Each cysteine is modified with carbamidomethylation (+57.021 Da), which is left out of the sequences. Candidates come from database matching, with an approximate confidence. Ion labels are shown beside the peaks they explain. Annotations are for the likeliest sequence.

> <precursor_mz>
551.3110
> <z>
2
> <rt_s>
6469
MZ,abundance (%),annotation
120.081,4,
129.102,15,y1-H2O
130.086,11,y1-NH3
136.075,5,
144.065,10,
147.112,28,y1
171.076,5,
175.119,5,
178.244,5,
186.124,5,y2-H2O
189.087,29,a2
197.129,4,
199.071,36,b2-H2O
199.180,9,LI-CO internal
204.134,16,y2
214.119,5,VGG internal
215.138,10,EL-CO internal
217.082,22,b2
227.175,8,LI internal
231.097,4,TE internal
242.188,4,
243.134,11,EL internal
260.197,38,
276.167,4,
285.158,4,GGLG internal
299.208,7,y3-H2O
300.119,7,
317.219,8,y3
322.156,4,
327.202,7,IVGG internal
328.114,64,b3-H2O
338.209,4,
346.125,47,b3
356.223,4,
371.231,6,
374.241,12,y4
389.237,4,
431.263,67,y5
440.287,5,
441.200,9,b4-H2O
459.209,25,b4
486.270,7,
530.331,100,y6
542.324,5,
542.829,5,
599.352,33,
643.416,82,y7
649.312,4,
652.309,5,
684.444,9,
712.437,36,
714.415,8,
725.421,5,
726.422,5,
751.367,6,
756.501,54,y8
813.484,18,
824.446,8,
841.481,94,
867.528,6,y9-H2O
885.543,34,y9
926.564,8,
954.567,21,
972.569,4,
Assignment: DTELIVGGLGK - confident, 99%
Mods: none | Theoretical neutral mass: 1100.6077 Da | Error: -0.3 ppm | Explained intensity: 65% | Bonds covered: 9 of 10 | Observed mass: 1100.607 Da | Residues the ladder does not order: D1-T2

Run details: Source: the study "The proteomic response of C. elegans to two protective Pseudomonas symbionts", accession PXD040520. Taxon: Caenorhabditis elegans. Digested with trypsin. MS/MS on Orbitrap Fusion Lumos, fragmentation by HCD.